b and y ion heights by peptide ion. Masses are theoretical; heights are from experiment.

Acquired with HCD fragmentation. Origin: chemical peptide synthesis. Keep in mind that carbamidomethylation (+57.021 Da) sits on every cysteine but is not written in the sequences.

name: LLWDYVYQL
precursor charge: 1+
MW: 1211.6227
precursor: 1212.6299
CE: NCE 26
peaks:
227.175 (8) <b2>,
260.160 (11) <y2>,
413.255 (7) <b3>,
423.224 (15) <y3>,
522.292 (5) <y4>,
528.282 (33) <b4>,
685.356 (10) <y5>,
691.345 (67) <b5>,
790.413 (100) <b6>,
800.383 (2) <y6>,
953.477 (41) <b7>,
986.462 (7) <y7>,
1081.535 (25) <b8>

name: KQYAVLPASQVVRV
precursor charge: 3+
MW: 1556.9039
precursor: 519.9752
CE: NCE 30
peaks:
118.086 (29) <y1>,
257.161 (7) <b2>,
274.187 (13) <y2>,
295.668 (2) <b5^2+>,
300.695 (2) <y5^2+>,
344.211 (4) <y6^2+>,
352.211 (5) <b6^2+>,
373.256 (31) <y3>,
400.737 (12) <b7^2+>,
420.224 (5) <b3>,
428.256 (100) <y8^2+>,
436.255 (3) <b8^2+>,
472.324 (38) <y4>,
479.771 (1) <b9^2+>,
484.798 (5) <y9^2+>,
491.261 (13) <b4>,
543.801 (2) <b10^2+>,
590.330 (72) <b5>,
600.383 (22) <y5>,
687.415 (60) <y6>,
703.414 (67) <b6>,
758.452 (32) <y7>,
855.505 (55) <y8>,
871.504 (4) <b8>,
958.536 (1) <b9>,
1086.594 (1) <b10>

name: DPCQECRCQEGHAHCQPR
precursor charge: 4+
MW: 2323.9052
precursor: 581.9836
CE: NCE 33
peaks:
175.119 (3) <y1>,
213.087 (10) <b2>,
272.172 (10) <y2>,
349.164 (22) <y5^2+>,
373.118 (13) <b3>,
384.682 (20) <y6^2+>,
400.230 (9) <y3>,
453.212 (4) <y7^2+>,
481.722 (20) <y8^2+>,
512.562 (10) <y12^3+>,
546.244 (12) <y9^2+>,
560.261 (31) <y4>,
565.905 (44) <y13^3+>,
608.919 (40) <y14^3+>,
651.606 (74) <y15^3+>,
690.288 (4) <y11^2+>,
697.320 (30) <y5>,
704.949 (100) <y16^3+>,
737.300 (9) <y17^3+>,
768.357 (23) <y6>,
905.416 (3) <y7>,
912.875 (3) <y14^2+>

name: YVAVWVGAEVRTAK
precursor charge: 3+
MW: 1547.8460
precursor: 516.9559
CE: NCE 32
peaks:
147.113 (12) <y1>,
263.139 (35) <b2>,
287.687 (1) <y5^2+>,
319.198 (2) <y3>,
334.176 (16) <b3>,
387.727 (1) <y7^2+>,
416.238 (10) <y8^2+>,
433.245 (2) <b4>,
465.772 (13) <y9^2+>,
475.299 (4) <y4>,
558.812 (36) <y10^2+>,
574.367 (12) <y5>,
608.346 (10) <y11^2+>,
619.324 (2) <b5>,
643.864 (34) <y12^2+>,
693.399 (5) <y13^2+>,
701.878 (1) <b13^2+>,
703.410 (13) <y6>,
774.447 (11) <y7>,
831.468 (100) <y8>,
930.537 (34) <y9>,
1116.616 (12) <y10>

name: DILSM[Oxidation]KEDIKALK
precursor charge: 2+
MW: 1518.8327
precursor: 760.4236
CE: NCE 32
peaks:
147.113 (47) <y1>,
229.118 (100) <b2>,
260.197 (35) <y2>,
331.234 (37) <y3>,
342.202 (33) <b3>,
429.234 (9) <b4>,
459.329 (16) <y4>,
546.310 (9) <y9^2+>,
572.413 (26) <y5>,
589.826 (37) <y10^2+>,
630.829 (16) <b11^2+>,
646.368 (44) <y11^2+>,
687.440 (12) <y6>,
702.910 (16) <y12^2+>,
816.483 (30) <y7>,
833.407 (12) <b7>,
944.578 (30) <y8>,
948.434 (19) <b8>,
1061.518 (14) <b9>,
1091.613 (9) <y9>,
1178.645 (30) <y10>,
1189.613 (5) <b10>,
1260.650 (7) <b11>,
1291.729 (9) <y11>

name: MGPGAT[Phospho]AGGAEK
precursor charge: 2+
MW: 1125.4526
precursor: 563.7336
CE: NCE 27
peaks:
147.113 (4) <y1>,
189.069 (4) <b2>,
276.155 (1) <y2>,
286.122 (2) <b3>,
343.143 (2) <b4>,
404.214 (1) <y4>,
414.181 (4) <b5>,
461.235 (6) <y5>,
469.703 (100) <y10^2+>,
498.213 (33) <y11^2+>,
532.273 (9) <y6>,
713.287 (4) <y7>,
784.324 (3) <y8>,
841.345 (6) <y9>,
938.398 (5) <y10>,
995.419 (7) <y11>

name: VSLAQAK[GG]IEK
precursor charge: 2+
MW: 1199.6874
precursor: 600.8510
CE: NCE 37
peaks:
147.113 (18) <y1>,
187.108 (41) <b2>,
276.155 (17) <y2>,
300.192 (11) <b3>,
371.229 (8) <b4>,
389.239 (25) <y3>,
406.735 (9) <b7^2+>,
415.740 (1) <y6^2+>,
451.259 (4) <y7^2+>,
499.287 (2) <b5>,
507.801 (1) <y8^2+>,
570.325 (2) <b6>,
631.377 (46) <y4>,
702.414 (77) <y5>,
812.462 (14) <b7>,
830.473 (48) <y6>,
901.510 (100) <y7>,
1014.594 (21) <y8>,
1101.626 (23) <y9>

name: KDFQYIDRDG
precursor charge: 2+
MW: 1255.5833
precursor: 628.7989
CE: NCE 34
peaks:
191.066 (2) <y2>,
244.129 (35) <b2>,
347.167 (61) <y3>,
462.194 (33) <y4>,
519.256 (7) <b4>,
533.769 (4) <b8^2+>,
575.278 (52) <y5>,
591.283 (9) <b9^2+>,
682.320 (7) <b5>,
738.342 (100) <y6>,
795.404 (4) <b6>,
866.400 (35) <y7>,
910.430 (4) <b7>,
1013.469 (74) <y8>,
1128.496 (76) <y9>

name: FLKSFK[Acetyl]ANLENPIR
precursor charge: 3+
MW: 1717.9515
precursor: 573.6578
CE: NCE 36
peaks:
175.119 (44) <y1>,
193.132 (7) <y3^2+>,
261.160 (7) <b2>,
288.203 (6) <y2>,
385.256 (63) <y3>,
476.287 (5) <b4>,
499.299 (100) <y4>,
623.355 (14) <b5>,
628.341 (93) <y5>,
741.425 (41) <y6>,
786.449 (5) <y13^2+>,
793.461 (7) <b6>,
855.468 (39) <y7>,
864.498 (12) <b7>,
926.505 (30) <y8>,
978.541 (17) <b8>,
1096.611 (5) <y9>